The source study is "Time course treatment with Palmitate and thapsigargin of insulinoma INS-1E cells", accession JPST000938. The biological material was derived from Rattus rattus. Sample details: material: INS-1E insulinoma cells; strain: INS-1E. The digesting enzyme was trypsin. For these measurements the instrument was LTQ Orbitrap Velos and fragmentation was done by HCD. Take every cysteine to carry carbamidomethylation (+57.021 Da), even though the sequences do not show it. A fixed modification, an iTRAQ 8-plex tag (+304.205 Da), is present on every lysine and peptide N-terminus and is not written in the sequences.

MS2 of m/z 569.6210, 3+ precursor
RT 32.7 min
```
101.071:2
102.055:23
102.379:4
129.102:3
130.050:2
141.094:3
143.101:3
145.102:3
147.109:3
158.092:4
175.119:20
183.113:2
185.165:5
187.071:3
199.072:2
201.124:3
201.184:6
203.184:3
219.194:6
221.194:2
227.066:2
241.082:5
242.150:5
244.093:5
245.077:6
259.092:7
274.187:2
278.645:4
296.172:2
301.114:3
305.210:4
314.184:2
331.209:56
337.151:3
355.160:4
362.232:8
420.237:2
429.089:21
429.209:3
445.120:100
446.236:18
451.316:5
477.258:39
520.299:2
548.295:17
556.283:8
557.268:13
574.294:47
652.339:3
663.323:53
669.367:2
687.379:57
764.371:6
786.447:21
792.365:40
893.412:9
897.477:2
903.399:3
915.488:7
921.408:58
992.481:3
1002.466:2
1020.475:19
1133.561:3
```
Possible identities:
* GDADEEVIQDGVR - 0.99
Mods: only the fixed ones; Precursor mass error: -0.8 ppm; Intensity explained: 76%; Bond coverage: 12 of 12; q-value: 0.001; Precursor neutral mass: 1705.841 Da; Residues whose order the peaks leave open: none
Ions assigned:
101.071	Imm-Q
102.055	Imm-E
158.092	y1-NH3
175.119	y1
187.071	internal-DA
227.066	internal-DE-H2O
241.082	internal-EE-H2O
242.150	internal-IQ
244.093	internal-QD
245.077	internal-DE
259.092	internal-EE
274.187	y2
278.645	y5-H2O^2+
301.114	internal-QDG
305.210	cleaved tag
314.184	y3-NH3
331.209	y3
362.232	b1
429.209	y4-NH3
446.236	y4
477.258	b2
520.299	a3
548.295	b3
556.283	y5-H2O
557.268	y5-NH3
574.294	y5
663.323	b4
669.367	y6-H2O
687.379	y6
764.371	a5
786.447	y7
792.365	b5
893.412	a6
897.477	y8-H2O
903.399	b6-H2O
915.488	y8
921.408	b6
992.481	a7
1002.466	b7-H2O
1020.475	b7
1133.561	b8